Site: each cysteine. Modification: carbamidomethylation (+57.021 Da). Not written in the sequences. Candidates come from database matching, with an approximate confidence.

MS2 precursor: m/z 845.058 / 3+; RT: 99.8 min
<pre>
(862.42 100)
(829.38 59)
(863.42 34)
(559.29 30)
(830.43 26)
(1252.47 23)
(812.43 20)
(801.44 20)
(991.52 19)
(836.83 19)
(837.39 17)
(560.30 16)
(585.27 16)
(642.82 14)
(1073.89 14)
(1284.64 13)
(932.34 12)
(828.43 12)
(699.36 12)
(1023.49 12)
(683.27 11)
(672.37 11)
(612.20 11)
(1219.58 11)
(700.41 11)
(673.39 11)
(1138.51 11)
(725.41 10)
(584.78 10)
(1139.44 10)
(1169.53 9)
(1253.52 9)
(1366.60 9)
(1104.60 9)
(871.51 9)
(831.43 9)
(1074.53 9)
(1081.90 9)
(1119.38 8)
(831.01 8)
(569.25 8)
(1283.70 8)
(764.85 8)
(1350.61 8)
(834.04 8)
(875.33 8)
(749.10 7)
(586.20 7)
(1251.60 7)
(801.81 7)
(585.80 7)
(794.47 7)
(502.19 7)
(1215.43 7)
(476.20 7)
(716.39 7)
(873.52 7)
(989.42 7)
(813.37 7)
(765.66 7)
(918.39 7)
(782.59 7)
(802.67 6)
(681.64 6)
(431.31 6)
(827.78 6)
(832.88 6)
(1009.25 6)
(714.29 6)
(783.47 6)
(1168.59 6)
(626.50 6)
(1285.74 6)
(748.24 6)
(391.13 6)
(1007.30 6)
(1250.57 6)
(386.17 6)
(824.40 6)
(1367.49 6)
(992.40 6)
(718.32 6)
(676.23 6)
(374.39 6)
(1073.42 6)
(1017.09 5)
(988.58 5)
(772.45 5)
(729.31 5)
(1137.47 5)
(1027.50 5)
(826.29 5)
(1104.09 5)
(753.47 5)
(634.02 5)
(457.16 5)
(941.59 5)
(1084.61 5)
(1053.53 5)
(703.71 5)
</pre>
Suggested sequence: SSSQPMEQMMIDPQAAELGAGGGLK - fairly confident
Modifications: none | Formula: C104H173N29O38S3 | Calculated monoisotopic mass: 2532.1658 Da | Share of listed intensity explained: 17% | Bonds covered: 10 of 24 | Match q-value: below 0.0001 | Protein match: Fibronectin type-III domain-containing protein (AB1Y20_021569, A0AB34JLW6) | Protein positions: 111-135 | Taxon: Prymnesium parvum | Residues whose order the peaks leave open: S1-Q8, P13-A16, G21-K25
Fragment annotation: y5 at 431.31 | y6 +A at 502.19 | y7 +G at 559.29 | y8 +L at 672.37 | y9 +E at 801.44 | y13 at 1168.59 | y13 2+ at 585.27 | y14 +D at 1283.70 | y14 2+ at 642.82 | y15 2+ +I at 699.36 | y16 2+ +M at 764.85 | b8 at 875.33 | b11 +MMI at 1250.57 | b12 2+ +D at 683.27 | b7-H2O at 729.31 | b10-H2O at 1119.38

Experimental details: Sample origin: Prymnesium parvum. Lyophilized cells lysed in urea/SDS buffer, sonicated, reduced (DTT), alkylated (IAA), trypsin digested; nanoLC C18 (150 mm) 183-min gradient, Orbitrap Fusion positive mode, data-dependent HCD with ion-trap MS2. The proteins underwent trypsin digestion. Spectra were acquired by CID fragmentation; the instrument was Orbitrap Fusion. Fragments were measured at unit resolution, so match them within 0.5 m/z.